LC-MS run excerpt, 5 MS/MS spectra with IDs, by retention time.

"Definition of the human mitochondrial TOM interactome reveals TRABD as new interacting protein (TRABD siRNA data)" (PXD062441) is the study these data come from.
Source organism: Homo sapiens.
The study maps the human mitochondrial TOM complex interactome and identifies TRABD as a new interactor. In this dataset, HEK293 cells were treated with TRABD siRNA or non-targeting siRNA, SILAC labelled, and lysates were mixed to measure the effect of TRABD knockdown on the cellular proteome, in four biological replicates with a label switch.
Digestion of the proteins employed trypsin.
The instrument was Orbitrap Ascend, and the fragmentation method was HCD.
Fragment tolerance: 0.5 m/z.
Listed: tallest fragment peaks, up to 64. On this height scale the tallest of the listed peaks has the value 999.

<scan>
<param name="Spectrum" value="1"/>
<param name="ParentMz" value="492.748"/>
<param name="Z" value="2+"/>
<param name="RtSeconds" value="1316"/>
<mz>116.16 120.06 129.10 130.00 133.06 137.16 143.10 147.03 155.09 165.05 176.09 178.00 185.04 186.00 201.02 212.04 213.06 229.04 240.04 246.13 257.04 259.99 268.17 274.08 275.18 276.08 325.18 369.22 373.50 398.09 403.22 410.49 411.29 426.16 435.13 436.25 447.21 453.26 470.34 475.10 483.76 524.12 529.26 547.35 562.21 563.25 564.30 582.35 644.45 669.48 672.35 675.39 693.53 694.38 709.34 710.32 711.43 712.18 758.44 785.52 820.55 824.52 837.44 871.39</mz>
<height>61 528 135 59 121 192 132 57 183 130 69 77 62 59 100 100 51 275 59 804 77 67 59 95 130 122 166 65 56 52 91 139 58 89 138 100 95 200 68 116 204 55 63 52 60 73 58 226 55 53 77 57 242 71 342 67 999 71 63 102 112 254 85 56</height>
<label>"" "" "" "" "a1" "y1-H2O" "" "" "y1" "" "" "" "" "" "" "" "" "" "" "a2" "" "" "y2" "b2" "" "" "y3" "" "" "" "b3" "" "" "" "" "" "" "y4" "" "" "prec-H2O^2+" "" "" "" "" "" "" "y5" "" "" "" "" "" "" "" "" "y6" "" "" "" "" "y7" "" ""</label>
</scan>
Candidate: C[+57.0215]LEEQGLK[+8.0142] 0.99
Modifications: carbamidomethylation on C1 and a heavy SILAC label on K8 | Share of listed intensity explained: 41% | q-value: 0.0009 | Precursor neutral mass: 983.481 Da

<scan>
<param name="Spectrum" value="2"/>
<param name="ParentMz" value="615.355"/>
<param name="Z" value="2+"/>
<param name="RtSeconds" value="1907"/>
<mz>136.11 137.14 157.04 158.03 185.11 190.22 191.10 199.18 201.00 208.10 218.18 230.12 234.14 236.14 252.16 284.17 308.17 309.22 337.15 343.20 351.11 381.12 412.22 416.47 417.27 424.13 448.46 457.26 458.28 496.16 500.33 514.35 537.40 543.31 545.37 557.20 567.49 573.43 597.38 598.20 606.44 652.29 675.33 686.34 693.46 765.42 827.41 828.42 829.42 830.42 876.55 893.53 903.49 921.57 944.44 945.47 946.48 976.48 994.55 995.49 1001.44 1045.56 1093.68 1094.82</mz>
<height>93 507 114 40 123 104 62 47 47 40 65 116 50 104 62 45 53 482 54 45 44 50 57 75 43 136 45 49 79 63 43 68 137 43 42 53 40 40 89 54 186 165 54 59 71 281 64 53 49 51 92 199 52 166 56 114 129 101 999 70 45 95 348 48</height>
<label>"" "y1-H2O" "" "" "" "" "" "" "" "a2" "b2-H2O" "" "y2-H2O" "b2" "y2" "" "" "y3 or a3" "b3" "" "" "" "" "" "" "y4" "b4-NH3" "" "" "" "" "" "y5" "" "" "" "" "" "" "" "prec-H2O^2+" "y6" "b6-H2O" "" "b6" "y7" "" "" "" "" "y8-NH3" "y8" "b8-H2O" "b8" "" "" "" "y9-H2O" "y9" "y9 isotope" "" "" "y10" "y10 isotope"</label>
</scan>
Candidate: K[+8.0142]VTQLDLDGPK[+8.0142] 0.99
Modifications: a heavy SILAC label on K1 and a heavy SILAC label on K11 | Share of listed intensity explained: 64% | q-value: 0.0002 | Precursor neutral mass: 1228.695 Da

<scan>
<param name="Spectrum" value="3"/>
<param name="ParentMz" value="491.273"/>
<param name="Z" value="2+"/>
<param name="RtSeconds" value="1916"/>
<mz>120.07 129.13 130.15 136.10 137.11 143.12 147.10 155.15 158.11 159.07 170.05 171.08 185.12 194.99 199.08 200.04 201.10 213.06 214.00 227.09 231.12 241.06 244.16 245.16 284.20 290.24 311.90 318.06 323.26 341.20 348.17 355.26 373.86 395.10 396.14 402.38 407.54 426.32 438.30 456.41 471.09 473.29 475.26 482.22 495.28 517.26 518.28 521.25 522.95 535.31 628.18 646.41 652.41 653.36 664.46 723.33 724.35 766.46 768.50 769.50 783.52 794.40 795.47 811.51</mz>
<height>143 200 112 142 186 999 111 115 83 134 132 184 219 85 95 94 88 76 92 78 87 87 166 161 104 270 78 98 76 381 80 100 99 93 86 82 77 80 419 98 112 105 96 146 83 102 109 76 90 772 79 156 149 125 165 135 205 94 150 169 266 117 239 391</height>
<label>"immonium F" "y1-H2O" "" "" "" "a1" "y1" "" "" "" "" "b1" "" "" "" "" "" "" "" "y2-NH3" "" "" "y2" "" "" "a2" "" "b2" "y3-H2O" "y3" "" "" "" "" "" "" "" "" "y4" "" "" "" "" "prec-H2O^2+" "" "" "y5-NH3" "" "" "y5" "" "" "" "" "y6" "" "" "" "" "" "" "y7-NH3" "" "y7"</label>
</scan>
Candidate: [+57.0215]-IFEPPPPK 0.90
Modifications: carbamidomethylation on the N-terminus | Share of listed intensity explained: 47% | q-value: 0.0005 | Precursor neutral mass: 980.531 Da

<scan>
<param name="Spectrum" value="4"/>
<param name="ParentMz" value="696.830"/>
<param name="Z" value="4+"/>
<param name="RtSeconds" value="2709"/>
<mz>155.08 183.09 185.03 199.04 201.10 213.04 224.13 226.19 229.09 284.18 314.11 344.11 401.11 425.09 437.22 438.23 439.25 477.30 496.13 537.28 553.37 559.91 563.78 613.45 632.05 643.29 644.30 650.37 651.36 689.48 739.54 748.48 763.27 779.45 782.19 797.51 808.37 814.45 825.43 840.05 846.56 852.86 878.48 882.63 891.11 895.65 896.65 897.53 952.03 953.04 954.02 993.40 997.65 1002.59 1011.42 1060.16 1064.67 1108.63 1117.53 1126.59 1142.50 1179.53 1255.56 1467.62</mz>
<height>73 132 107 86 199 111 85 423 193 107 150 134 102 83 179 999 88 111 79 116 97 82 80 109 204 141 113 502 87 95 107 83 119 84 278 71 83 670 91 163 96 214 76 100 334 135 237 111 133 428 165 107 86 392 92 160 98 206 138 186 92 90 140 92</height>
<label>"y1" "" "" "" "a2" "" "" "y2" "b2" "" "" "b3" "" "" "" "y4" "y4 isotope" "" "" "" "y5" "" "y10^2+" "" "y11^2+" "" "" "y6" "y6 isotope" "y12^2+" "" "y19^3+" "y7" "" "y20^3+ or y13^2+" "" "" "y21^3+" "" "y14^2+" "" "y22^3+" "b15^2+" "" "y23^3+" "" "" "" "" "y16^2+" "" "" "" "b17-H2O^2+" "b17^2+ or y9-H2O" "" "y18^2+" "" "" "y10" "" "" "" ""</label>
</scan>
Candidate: IDDPTDSK[+8.0142]PEDWDK[+8.0142]PEHIPDPDAK[+8.0142] 0.99
Modifications: a heavy SILAC label on K8, a heavy SILAC label on K14 and a heavy SILAC label on K24 | Share of listed intensity explained: 59% | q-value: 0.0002 | Precursor neutral mass: 2783.291 Da

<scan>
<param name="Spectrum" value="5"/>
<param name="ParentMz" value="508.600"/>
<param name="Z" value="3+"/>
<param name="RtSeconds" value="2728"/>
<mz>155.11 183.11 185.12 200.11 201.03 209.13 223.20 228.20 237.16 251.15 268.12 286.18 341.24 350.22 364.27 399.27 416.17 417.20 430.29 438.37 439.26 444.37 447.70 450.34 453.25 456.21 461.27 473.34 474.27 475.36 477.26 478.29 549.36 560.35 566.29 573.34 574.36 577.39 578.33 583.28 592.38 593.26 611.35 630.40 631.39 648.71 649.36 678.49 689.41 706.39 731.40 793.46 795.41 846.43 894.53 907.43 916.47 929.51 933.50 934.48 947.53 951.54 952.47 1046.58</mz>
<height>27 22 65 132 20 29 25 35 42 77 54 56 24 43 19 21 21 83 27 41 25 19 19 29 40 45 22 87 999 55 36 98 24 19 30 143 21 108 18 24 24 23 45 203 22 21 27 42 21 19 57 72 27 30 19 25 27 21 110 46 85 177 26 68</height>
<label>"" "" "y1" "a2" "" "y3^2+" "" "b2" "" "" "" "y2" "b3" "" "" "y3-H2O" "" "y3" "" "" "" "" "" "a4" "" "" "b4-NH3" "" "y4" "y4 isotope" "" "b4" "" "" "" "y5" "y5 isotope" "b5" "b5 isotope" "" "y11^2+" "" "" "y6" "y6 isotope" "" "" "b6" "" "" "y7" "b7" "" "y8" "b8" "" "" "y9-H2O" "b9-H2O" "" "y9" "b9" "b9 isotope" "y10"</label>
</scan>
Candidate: NLLHVTDTGVGMTR[+10.0083] 0.99
Modifications: a heavy SILAC label on R14 | Share of listed intensity explained: 73% | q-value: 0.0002 | Precursor neutral mass: 1522.778 Da